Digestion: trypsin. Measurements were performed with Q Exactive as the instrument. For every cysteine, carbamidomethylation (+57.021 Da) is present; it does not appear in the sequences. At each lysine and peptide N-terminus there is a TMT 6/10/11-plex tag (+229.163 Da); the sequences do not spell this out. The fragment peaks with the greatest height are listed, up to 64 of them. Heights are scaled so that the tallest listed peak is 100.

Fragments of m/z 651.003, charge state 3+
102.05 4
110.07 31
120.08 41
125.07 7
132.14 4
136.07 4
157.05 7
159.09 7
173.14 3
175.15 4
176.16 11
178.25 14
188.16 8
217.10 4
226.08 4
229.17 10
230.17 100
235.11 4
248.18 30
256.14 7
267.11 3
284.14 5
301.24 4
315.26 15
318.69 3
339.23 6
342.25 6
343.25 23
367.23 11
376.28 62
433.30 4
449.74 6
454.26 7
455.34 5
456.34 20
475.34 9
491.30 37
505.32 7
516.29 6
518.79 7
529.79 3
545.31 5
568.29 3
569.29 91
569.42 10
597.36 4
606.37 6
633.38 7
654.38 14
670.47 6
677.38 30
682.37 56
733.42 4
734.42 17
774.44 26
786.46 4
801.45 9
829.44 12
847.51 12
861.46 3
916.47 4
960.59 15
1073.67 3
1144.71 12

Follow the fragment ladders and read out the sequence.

Given a precursor m/z of 651.003 and a charge of 3+, the neutral mass equals 1949.987 Da.

The y ions, taken from the C-terminus, build up from water plus a proton (19.018):
y1 376.28: +357.26 = K(+229.16)
y2 491.30: +115.02 = D
y3 677.38: +186.08 = W
y4 774.44: +97.06 = P
y5 861.46: +87.02 = S
From the final y ion to the whole peptide (MH+): 1089.53 = an unresolved gap

Take a proton (1.007) as the start and read the b series from the N-terminus:
b1 367.23: +366.22 = H with the terminal +229.16
b2 454.26: +87.03 = S
b3 569.29: +115.03 = D
b4 682.37: +113.08 = L/I
b5 829.44: +147.07 = F
b6 916.47: +87.03 = S

Between the cleavages of b 916.47 and y 861.46, by the precursor mass: 174.07 = a gap consistent with S + S

These steps get as far as HSDLFS{174.07}SPWDK, leaving the gaps open. Any L could be I.

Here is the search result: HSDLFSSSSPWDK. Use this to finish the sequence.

SS accounts for the 174.07 gap (calc. 174.064).
Peptide mass: 1949.989 Da (calculated).

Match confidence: very high
Peak assignments:
110.07: imm H
120.08: imm F
159.09: imm W
217.10: int. FS-H2O
230.17: whole tag
235.11: int. FS
256.14: int. PW-CO
284.14: int. PW
339.23: a1
367.23: b1
376.28: y1
449.74: b6-H2O(2+)
454.26: b2
491.30: y2
569.29: b3
654.38: a4
677.38: y3
682.37: b4
774.44: y4
801.45: a5
829.44: b5
861.46: y5
916.47: b6